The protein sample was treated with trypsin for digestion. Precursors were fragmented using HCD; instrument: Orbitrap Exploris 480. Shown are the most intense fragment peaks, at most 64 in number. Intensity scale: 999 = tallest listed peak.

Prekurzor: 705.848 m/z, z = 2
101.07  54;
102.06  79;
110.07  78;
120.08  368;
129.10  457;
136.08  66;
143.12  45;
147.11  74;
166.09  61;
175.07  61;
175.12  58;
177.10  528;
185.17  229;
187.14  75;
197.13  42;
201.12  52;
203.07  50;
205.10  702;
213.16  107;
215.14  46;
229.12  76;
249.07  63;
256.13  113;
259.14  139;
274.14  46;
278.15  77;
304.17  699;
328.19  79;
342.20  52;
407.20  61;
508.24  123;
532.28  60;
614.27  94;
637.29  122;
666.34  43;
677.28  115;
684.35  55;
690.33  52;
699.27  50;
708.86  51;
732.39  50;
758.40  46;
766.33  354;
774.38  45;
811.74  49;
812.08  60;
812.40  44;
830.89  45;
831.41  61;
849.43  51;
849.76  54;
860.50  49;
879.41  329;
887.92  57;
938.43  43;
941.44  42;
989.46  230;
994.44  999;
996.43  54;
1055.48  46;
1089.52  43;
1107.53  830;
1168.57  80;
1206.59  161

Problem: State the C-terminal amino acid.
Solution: K, lysine.

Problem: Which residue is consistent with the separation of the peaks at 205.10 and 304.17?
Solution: Here the gap is 99.07, a match for valine (V) with its residue mass of 99.07.

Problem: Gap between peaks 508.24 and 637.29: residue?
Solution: A residue mass of 129.04, that of glutamate (E), matches the observed gap of 129.05.

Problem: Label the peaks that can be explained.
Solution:
y1+ +K 147.11
y2+ +M 278.15
y3+ +E 407.20
y4+ +T 508.24
y5+ +E 637.29
y6+ +E 766.33
y7+ +I 879.41
y8+ +D 994.44
y9+ +I 1107.53
y10+ +V 1206.59
b2+ +GF 205.10
b3+ +V 304.17
b5+ +ID 532.28
y1-H2O+ 129.10
y9-H2O+ 1089.52
a2+ 177.10
internal-VI-CO 185.17
internal-ID-CO 201.12
internal-VI 213.16
internal-ID 229.12
internal-VID 328.19
internal-IDI 342.20
Imm-E 102.06
Imm-F 120.08

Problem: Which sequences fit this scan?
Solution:
1. GFVIDIEETEMK: 0.99

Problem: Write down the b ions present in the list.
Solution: b2, b3 and b5.

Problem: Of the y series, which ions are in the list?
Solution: y1, y2, y3, y4, y5, y6, y7, y8, y9 and y10.